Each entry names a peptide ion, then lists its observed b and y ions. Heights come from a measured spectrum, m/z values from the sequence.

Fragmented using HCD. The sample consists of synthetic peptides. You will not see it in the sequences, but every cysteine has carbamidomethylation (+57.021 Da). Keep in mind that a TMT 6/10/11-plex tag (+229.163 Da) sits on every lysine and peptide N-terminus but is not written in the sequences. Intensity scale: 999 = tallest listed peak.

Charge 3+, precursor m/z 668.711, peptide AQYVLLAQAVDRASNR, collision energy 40
175.119(450) "y1+";
289.162(40) "y2+";
301.207(260) "b1+";
302.170(579) "y5++";
359.683(20) "y6++";
376.194(50) "y3+";
409.217(30) "y7++";
429.266(460) "b2+";
444.736(40) "y8++";
447.231(270) "y4+";
508.765(20) "y9++";
544.284(80) "y10++";
592.329(859) "b3+";
600.826(60) "y11++";
603.332(170) "y5+";
657.368(100) "y12++";
691.398(999) "b4+";
706.902(80) "y13++";
718.359(30) "y6+";
779.451(50) "b12++";
788.434(120) "y14++";
804.482(859) "b5+";
817.427(20) "y7+";
852.463(140) "y15++";
858.486(20) "b14++";
888.465(110) "y8+";
915.507(150) "b15++";
917.566(230) "b6+";
988.603(130) "b7+";
1016.523(30) "y9+";
1087.560(50) "y10+";
1116.661(40) "b8+";
1187.699(20) "b9+";
1200.644(30) "y11+";
1313.728(30) "y12+";
1401.794(40) "b11+";
1412.797(10) "y13+"

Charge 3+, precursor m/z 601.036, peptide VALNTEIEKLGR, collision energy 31
175.119(310) "y1+";
232.140(90) "y2+";
329.239(310) "b1+";
345.224(80) "y3+";
351.745(519) "y4++";
400.276(200) "b2+";
416.266(70) "y5++";
472.808(999) "y6++";
513.360(180) "b3+";
537.329(50) "y7++";
587.853(90) "y8++";
627.403(260) "b4+";
644.875(130) "y9++";
701.417(210) "y10++";
702.482(60) "y4+";
728.450(240) "b5+";
728.942(450) "b9++";
736.935(859) "y11++";
785.484(270) "b10++";
813.995(679) "b11++";
831.525(110) "y5+";
857.493(689) "b6+";
944.609(110) "y6+";
970.577(70) "b7+";
1099.620(170) "b8+";
1174.699(40) "y8+";
1288.742(50) "y9+"

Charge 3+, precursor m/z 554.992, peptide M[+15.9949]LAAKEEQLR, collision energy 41
175.119(999) "y1+";
288.203(91) "y2+";
377.206(91) "b1+";
416.262(318) "y3+";
490.290(76) "b2+";
495.315(76) "b5++";
516.306(76) "y6++";
545.304(348) "y4+";
551.825(257) "y7++";
559.836(45) "b6++";
561.327(45) "b3+";
587.343(545) "y8++";
624.357(61) "b7++";
643.885(409) "y9++";
674.347(121) "y5+";
688.386(91) "b8++";
1031.605(45) "y6+";
1102.642(45) "y7+";
1173.679(45) "y8+"

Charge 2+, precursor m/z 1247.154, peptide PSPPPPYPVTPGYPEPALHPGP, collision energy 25
270.145(80) "y3+";
407.204(90) "y4+";
414.255(370) "b2+";
511.308(40) "b3+";
688.378(140) "y7+";
914.473(90) "y9+";
965.529(110) "b7+";
992.004(60) "y19++";
1040.531(480) "y20++";
1112.586(999) "b19++";
1161.651(90) "b9+";
1189.623(110) "b21++";
1231.611(120) "y12+";
1262.698(150) "b10+";
1332.658(50) "y13+";
1528.779(50) "y15+";
1579.836(60) "b13+"

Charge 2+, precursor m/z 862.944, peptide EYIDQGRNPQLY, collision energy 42
182.081(70) "y1+";
295.165(30) "y2+";
359.213(899) "b1+";
520.277(90) "y4+";
522.276(739) "b2+";
546.288(120) "b7++";
603.309(50) "b8++";
635.360(390) "b3+";
715.865(40) "b10++";
750.387(999) "b4+";
847.442(80) "y7+";
878.446(200) "b5+";
935.467(140) "b6+";
975.501(539) "y8+";
1090.528(70) "y9+";
1203.612(60) "y10+";
1366.675(70) "y11+"

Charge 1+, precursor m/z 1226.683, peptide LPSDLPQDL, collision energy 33
343.254(410) "b1+";
375.187(20) "y3+";
440.307(20) "b2+";
472.240(340) "y4+";
527.339(40) "b3+";
585.324(30) "y5+";
642.366(999) "b4+";
755.450(390) "b5+";
852.503(30) "b6+";
884.436(140) "y8+";
980.561(30) "b7+";
1095.588(140) "b8+"

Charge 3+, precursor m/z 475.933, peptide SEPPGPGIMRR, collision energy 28
175.119(170) "y1+";
317.202(30) "b1+";
331.220(20) "y2+";
365.213(180) "y6++";
393.724(10) "y7++";
442.250(50) "y8++";
446.245(629) "b2+";
462.261(70) "y3+";
490.777(999) "y9++";
543.298(110) "b3+";
626.339(160) "b10++";
632.366(40) "y5+";
697.372(160) "b5+";
729.419(30) "y6+";
786.440(30) "y7+";
851.446(30) "b7+"

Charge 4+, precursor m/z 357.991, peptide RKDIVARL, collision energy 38
132.102(20) "y1+";
193.639(70) "b1++";
248.515(30) "b2+++";
286.857(999) "b3+++";
288.203(30) "y2+";
324.552(50) "b4+++";
357.574(30) "b5+++";
359.240(240) "y3+";
372.268(30) "b2++";
386.271(50) "b1+";
429.782(80) "b3++";
458.309(579) "y4+";
486.324(20) "b4++";
522.342(20) "y7++";
535.858(10) "b5++";
571.393(260) "y5+";
686.420(40) "y6+"

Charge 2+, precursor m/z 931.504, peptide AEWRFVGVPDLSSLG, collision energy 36
189.123(60) "y2+";
301.207(80) "b1+";
430.250(100) "b2+";
538.298(100) "b7++";
587.832(140) "b8++";
616.329(20) "b3+";
636.359(30) "b9++";
688.351(50) "y7+";
693.872(999) "b10++";
750.414(160) "b11++";
772.430(40) "b4+";
793.930(190) "b12++";
837.446(150) "b13++";
893.988(40) "b14++";
1018.567(30) "b6+";
1075.589(60) "b7+";
1174.657(130) "b8+";
1386.737(100) "b10+";
1432.758(20) "y13+";
1561.801(20) "y14+"

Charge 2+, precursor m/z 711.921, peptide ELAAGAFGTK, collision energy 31
359.213(909) "b1+";
376.276(460) "y1+";
472.297(819) "b2+";
477.323(170) "y2+";
534.345(539) "y3+";
543.334(899) "b3+";
614.371(829) "b4+";
671.393(400) "b5+";
681.413(659) "y4+";
742.430(629) "b6+";
752.450(290) "y5+";
809.472(999) "y6+";
880.509(919) "y7+";
889.498(410) "b7+";
946.520(160) "b8+";
951.546(839) "y8+";
1047.567(170) "b9+";
1064.630(639) "y9+"

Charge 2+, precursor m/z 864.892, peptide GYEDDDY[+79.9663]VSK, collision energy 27
287.192(180) "b1+";
376.276(380) "y1+";
450.255(270) "b2+";
463.308(370) "y2+";
562.376(140) "y3+";
579.298(440) "b3+";
694.325(999) "b4+";
805.406(779) "y4+";
809.352(719) "b5+";
920.433(629) "y5+";
924.378(729) "b6+";
1035.460(599) "y6+";
1150.487(230) "y7+";
1167.408(60) "b7+";
1266.476(140) "b8+";
1353.509(90) "b9+";
1442.593(80) "y9+"